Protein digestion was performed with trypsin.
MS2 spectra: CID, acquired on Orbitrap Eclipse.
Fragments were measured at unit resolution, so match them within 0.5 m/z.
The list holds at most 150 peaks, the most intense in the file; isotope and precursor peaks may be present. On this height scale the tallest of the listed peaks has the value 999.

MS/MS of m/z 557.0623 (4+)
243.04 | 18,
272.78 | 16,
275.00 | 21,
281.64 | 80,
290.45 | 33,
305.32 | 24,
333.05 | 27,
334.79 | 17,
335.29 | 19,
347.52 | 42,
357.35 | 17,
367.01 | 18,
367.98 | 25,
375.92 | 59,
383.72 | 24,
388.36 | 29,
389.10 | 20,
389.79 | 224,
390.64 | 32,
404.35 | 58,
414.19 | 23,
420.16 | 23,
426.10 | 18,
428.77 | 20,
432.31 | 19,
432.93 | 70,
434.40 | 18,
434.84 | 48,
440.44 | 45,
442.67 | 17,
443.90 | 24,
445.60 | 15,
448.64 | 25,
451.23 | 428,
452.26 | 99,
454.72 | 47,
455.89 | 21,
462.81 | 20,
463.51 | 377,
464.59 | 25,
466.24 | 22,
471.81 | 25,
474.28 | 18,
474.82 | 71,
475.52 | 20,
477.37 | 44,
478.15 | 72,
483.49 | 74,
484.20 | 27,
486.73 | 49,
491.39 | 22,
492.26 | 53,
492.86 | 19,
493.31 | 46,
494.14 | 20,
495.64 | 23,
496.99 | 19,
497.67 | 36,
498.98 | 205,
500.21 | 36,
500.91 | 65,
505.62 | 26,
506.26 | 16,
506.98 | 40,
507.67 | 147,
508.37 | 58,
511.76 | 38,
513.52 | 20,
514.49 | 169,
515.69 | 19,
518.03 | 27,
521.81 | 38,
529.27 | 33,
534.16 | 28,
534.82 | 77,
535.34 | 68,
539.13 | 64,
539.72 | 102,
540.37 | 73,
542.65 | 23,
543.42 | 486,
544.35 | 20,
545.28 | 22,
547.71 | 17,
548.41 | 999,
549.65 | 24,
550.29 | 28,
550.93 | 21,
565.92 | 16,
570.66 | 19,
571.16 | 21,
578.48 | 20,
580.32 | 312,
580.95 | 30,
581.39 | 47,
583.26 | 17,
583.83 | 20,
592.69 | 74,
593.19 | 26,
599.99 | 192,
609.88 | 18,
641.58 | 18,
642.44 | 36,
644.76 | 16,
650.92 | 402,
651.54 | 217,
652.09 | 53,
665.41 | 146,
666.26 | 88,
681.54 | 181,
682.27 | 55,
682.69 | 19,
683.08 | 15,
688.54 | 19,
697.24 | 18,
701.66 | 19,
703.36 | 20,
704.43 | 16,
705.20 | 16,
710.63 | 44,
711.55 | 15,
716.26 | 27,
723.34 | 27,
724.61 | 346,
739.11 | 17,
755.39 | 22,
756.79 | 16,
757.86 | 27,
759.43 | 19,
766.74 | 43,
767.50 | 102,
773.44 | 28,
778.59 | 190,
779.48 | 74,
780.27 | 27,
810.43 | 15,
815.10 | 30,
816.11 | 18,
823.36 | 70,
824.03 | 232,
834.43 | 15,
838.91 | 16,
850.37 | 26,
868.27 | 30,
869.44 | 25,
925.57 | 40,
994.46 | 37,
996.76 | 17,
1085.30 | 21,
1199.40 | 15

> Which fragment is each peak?
451.23 y1, 580.32 y2, 514.49 y6^2+, 650.92 y8^2+, 724.61 y9^2+, 665.41 b3, 778.59 b4, 389.79 b4^2+, 925.57 b5, 463.51 b5^2+, 543.42 b6^2+, 599.99 b7^2+, 681.54 b8^2+, 452.26 y1 isotope, 779.48 b4 isotope

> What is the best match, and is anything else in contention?
(tmtpro)-VFNLFC(cam)LYGNIEK(tmtpro)
Estimated confidence: 99%

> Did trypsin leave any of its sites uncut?
Missed cleavages: none.

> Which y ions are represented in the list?
y1, y2, y6, y8 and y9.

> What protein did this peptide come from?
Heterogeneous nuclear ribonucleoprotein L-like (Hnrnpll, Q921F4), residues 401 to 413.

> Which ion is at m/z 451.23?
It is y1 at m/z 451.23: the last residue (K), charge 1+.